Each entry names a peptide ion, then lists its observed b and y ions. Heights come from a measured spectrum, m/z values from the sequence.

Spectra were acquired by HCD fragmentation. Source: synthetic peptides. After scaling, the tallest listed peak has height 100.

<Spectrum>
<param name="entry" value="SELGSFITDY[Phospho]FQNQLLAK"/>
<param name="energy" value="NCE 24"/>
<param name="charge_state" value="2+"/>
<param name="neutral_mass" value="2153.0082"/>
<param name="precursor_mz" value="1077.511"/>
<mz>147.113 218.150 331.234 444.318 621.288 686.420 734.372 814.478 835.420 840.905 912.932 950.447 961.547 969.474 1204.576 1319.603 1420.651 1533.735 1680.803</mz>
<intensity>7.00 18.99 15.00 7.00 18.99 15.00 23.00 6.00 5.00 7.00 22.00 6.00 16.00 39.99 16.00 26.00 100.00 25.00 7.00</intensity>
<label>"y1" "y2" "y3" "y4" "b6" "y6" "b7" "y7" "b8" "y13 2+" "y15 2+" "b9" "y8" "y16 2+" "y9" "y10" "y11" "y12" "y13"</label>
</Spectrum>

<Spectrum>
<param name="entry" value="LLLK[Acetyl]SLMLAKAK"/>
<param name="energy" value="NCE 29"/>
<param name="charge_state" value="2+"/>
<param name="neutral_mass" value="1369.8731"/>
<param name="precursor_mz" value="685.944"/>
<mz>147.113 218.150 227.175 340.259 346.245 417.282 510.365 516.318 530.366 572.860 661.407 774.491 861.523 1031.628 1144.712</mz>
<intensity>14.00 17.00 50.98 6.00 18.01 5.00 8.00 18.01 11.00 100.00 17.00 7.00 70.02 47.00 54.00</intensity>
<label>"y1" "y2" "b2" "b3" "y3" "y4" "b4" "y9 2+" "y5" "y10 2+" "y6" "y7" "y8" "y9" "y10"</label>
</Spectrum>

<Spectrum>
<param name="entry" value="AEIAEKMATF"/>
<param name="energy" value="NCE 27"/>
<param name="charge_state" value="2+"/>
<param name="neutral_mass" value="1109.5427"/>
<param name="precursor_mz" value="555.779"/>
<mz>166.086 201.087 267.134 314.171 385.208 455.739 473.239 514.251 597.307 642.346 726.349 773.386 797.386 844.423 910.470 945.471</mz>
<intensity>77.98 99.02 50.00 31.01 7.00 16.00 6.00 7.00 20.00 3.00 42.99 8.00 100.00 23.00 60.99 24.00</intensity>
<label>"y1" "b2" "y2" "b3" "b4" "y8 2+" "b9 2+" "b5" "y5" "b6" "y6" "b7" "y7" "b8" "y8" "b9"</label>
</Spectrum>

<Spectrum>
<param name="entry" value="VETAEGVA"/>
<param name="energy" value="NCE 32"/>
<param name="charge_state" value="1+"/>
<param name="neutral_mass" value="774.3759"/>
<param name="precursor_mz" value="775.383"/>
<mz>189.123 229.118 330.166 375.187 401.203 530.246 587.267 686.336</mz>
<intensity>7.00 100.00 75.98 18.01 35.01 29.00 64.01 13.00</intensity>
<label>"y2" "b2" "b3" "y4" "b4" "b5" "b6" "b7"</label>
</Spectrum>

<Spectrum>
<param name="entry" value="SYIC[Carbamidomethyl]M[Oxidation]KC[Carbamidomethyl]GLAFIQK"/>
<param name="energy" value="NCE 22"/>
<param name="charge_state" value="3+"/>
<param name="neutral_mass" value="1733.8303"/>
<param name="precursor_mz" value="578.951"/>
<mz>147.113 251.103 275.171 364.187 388.255 468.752 480.193 508.704 524.217 532.800 535.324 565.246 600.764 606.361 674.298 686.333 719.445 742.875 776.466 936.497 1016.400</mz>
<intensity>4.00 31.01 3.00 7.00 2.00 2.00 2.00 3.00 1.00 3.00 8.00 4.00 3.00 16.00 1.00 62.01 2.00 100.00 7.00 2.00 2.00</intensity>
<label>"y1" "b2" "y2" "b3" "y3" "y8 2+" "b7 2+" "b8 2+" "b4" "y9 2+" "y4" "b9 2+" "b10 2+" "y5" "b11 2+" "y11 2+" "y6" "y12 2+" "y7" "y8" "b8"</label>
</Spectrum>

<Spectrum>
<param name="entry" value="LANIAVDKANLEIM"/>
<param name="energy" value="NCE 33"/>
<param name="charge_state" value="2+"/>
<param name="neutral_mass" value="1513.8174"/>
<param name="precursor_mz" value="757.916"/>
<mz>150.058 185.128 263.142 299.171 412.255 483.293 582.361 896.520 933.471 1010.563 1032.539 1103.577 1123.647 1252.690</mz>
<intensity>31.01 39.99 52.98 100.00 27.00 17.00 9.00 10.00 12.00 23.00 11.00 22.00 11.00 23.00</intensity>
<label>"y1" "b2" "y2" "b3" "b4" "b5" "b6" "b9" "y8" "b10" "y9" "y10" "b11" "b12"</label>
</Spectrum>

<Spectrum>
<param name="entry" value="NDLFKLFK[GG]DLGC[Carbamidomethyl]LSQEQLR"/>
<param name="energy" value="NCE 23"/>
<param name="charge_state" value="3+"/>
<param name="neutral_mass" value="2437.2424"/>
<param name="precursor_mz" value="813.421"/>
<mz>175.119 230.077 288.203 343.161 416.262 490.230 517.258 545.304 560.811 602.311 618.325 659.825 673.363 674.867 703.377 731.409 760.395 780.894 783.393 839.935 854.428 873.479 878.477 883.451 910.970 947.480 975.017 1033.510 1048.552 1090.531 1120.615 1132.573 1235.642 1318.642</mz>
<intensity>36.01 18.01 21.00 31.01 11.00 21.00 17.00 13.00 8.00 31.01 27.00 12.00 32.01 50.98 14.00 18.01 100.00 34.01 56.01 66.02 21.00 50.00 28.00 37.01 21.00 22.00 25.00 37.99 48.00 77.98 10.00 18.01 18.01 13.00</intensity>
<label>"y1" "b2" "y2" "b3" "y3" "b4" "y8 2+" "y4" "b8 2+" "y10 2+" "b5" "y11 2+" "y5" "b10 2+" "b11 2+" "b6" "y6" "y12 2+" "b12 2+" "b13 2+" "y13 2+" "y7" "b7" "b14 2+" "y14 2+" "b15 2+" "y15 2+" "y8" "y16 2+" "y9" "b8" "b18 2+" "b9" "y11"</label>
</Spectrum>

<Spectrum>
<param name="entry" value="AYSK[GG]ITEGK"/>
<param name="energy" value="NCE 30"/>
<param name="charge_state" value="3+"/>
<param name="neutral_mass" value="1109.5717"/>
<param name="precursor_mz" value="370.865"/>
<mz>147.113 204.134 217.616 235.108 322.140 333.177 395.227 434.225 438.743 547.309 564.278 789.446 876.479</mz>
<intensity>27.00 89.99 3.00 27.00 3.00 32.01 6.00 100.00 10.00 97.02 3.00 6.00 7.00</intensity>
<label>"y1" "y2" "y4 2+" "b2" "b3" "y3" "y6 2+" "y4" "y7 2+" "y5" "b4" "y6" "y7"</label>
</Spectrum>

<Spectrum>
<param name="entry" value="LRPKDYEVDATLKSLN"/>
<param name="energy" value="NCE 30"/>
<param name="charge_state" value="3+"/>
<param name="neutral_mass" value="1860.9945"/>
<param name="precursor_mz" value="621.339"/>
<mz>133.061 246.145 270.192 373.724 387.219 451.740 461.272 480.772 495.340 501.274 545.293 558.788 574.356 594.306 644.830 675.404 701.372 746.441 773.430 808.936 861.468 865.478 902.473 960.536 1401.737</mz>
<intensity>100.00 13.00 36.01 6.00 14.00 45.00 27.00 5.00 8.00 54.00 6.00 52.98 28.00 21.00 16.00 38.99 20.00 30.00 13.00 14.00 56.98 16.00 36.01 17.00 7.00</intensity>
<label>"y1" "y2" "b2" "y7 2+" "b6 2+" "b7 2+" "y4" "y9 2+" "b4" "b8 2+" "y10 2+" "b9 2+" "y5" "b10 2+" "b11 2+" "y6" "b12 2+" "y7" "b6" "b14 2+" "y8" "b15 2+" "b7" "y9" "b12"</label>
</Spectrum>

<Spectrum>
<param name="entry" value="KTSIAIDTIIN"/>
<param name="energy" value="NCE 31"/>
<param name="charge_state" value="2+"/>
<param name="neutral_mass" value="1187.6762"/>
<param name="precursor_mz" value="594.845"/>
<mz>133.061 246.145 365.211 415.735 430.266 501.303 614.387 729.414 830.462 943.546 1056.630</mz>
<intensity>73.00 52.00 3.00 12.00 6.00 10.00 18.01 13.00 50.00 100.00 25.00</intensity>
<label>"y1" "y2" "b7 2+" "b8 2+" "b4" "b5" "b6" "b7" "b8" "b9" "b10"</label>
</Spectrum>

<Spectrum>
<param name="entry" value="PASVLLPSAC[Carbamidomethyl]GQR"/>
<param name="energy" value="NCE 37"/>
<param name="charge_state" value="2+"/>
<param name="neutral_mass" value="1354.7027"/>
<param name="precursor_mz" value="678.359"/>
<mz>169.097 175.119 256.129 355.198 360.199 388.179 468.282 520.230 591.267 678.299 775.352 888.436 1001.520 1100.588 1187.620 1258.657</mz>
<intensity>21.00 11.00 28.00 21.00 2.00 3.00 11.00 2.00 2.00 5.00 100.00 31.01 29.00 7.00 14.00 7.00</intensity>
<label>"b2" "y1" "b3" "b4" "y3" "y7 2+" "b5" "y4" "y5" "y6" "y7" "y8" "y9" "y10" "y11" "y12"</label>
</Spectrum>

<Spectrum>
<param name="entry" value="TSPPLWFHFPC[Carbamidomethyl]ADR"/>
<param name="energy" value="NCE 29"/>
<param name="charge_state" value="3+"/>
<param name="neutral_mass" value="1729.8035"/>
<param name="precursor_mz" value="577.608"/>
<mz>175.119 189.087 309.637 383.171 451.701 521.214 525.235 618.266 674.816 723.343 765.335 771.869 829.424 902.394 1049.462 1235.542</mz>
<intensity>8.82 20.58 25.00 8.82 5.88 4.41 4.41 80.85 10.29 72.08 17.64 100.00 1.47 11.76 5.88 2.94</intensity>
<label>"y1" "b2" "y5 2+" "y6 2+" "y7 2+" "y4" "y8 2+" "y5" "y10 2+" "y11 2+" "y6" "y12 2+" "b7" "y7" "y8" "y9"</label>
</Spectrum>

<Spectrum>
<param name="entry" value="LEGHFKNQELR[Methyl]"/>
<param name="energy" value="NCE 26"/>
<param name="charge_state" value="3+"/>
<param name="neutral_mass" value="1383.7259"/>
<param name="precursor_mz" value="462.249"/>
<mz>189.135 243.134 300.155 302.219 401.233 413.714 431.261 437.214 474.767 543.296 559.320 571.807 584.283 636.328 673.363 712.378 801.458 948.526</mz>
<intensity>8.00 17.00 2.00 14.00 5.00 1.00 6.00 2.00 17.00 17.00 10.00 100.00 4.00 66.99 14.00 2.00 9.00 10.00</intensity>
<label>"y1" "b2" "b3" "y2" "y6 2+" "b7 2+" "y3" "b4" "y7 2+" "y8 2+" "y4" "y9 2+" "b5" "y10 2+" "y5" "b6" "y6" "y7"</label>
</Spectrum>